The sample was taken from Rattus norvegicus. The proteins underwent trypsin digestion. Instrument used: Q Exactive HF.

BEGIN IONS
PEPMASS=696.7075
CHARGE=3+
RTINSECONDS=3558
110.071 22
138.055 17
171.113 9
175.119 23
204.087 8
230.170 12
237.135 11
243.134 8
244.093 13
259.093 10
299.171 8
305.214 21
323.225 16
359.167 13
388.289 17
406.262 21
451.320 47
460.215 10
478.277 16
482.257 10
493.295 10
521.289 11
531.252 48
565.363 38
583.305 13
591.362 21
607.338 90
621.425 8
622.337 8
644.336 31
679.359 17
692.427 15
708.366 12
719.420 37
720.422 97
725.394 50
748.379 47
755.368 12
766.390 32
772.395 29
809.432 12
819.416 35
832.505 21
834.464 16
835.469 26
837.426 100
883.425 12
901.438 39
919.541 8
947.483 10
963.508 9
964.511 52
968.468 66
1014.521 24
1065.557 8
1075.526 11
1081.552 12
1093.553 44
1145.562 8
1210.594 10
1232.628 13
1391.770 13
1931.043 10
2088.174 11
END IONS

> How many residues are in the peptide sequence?
Residues: 16.

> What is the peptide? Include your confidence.
VHGLALQISEDSLC(cam)NK(tmtpro) (99%)

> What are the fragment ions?
y3+ (725.394); y1+ (451.320); y2+ (565.363); b7+ (719.420); imm. H (110.071); whole tag (305.214); b8+ (832.505); b6+ (591.362); b5+ (478.277); b12-H2O+ (1232.628); y3-NH3+ (708.366); b2+ (237.135); b9+ (919.541)

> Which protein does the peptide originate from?
Monofunctional C1-tetrahydrofolate synthase, mitochondrial (Mthfd1l, B2GUZ3), residues 152 to 167.

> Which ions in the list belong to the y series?
y1, y2 and y3.

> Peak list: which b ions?
b2, b5, b6, b7, b8 and b9.